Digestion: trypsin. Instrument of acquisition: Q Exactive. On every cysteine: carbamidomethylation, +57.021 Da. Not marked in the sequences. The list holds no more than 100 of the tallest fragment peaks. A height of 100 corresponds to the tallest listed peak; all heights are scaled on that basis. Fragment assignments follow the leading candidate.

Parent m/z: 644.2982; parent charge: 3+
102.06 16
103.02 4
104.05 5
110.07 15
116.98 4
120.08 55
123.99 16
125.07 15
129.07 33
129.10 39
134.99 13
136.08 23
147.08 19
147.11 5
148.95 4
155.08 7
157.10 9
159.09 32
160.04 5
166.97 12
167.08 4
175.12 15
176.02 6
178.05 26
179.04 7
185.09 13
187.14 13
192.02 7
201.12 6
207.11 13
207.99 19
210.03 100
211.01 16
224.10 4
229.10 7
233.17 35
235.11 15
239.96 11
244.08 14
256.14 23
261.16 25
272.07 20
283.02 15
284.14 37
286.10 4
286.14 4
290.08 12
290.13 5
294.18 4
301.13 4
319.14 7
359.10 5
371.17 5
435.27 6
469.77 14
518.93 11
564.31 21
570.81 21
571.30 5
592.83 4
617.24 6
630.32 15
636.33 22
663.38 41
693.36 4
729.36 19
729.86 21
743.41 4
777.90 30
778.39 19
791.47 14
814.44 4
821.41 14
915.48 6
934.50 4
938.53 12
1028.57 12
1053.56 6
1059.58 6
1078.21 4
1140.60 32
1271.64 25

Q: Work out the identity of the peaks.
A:
- y1, 175.12
- y3, 435.27
- y4, 564.31
- y5, 663.38
- y6, 791.47
- y7, 938.53
- y7^2, 469.77
- y8, 1053.56
- y9, 1140.60
- y9^2, 570.81
- y10, 1271.64
- y10^2, 636.33
- y11^2, 729.36
- y12^2, 777.90
- y12^3, 518.93
- y13^2, 821.41
- b2, 290.08
- b2-18, 272.07
- b3-18, 359.10
- a1, 102.06
- internal SPW, 371.17
- internal PWMSD, 617.24
- immonium M, 104.05
- immonium F, 120.08
- immonium W, 159.09
- y11^2 iso1, 729.86

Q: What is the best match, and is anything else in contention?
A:
* ECSPWMSDFKVEFLR, high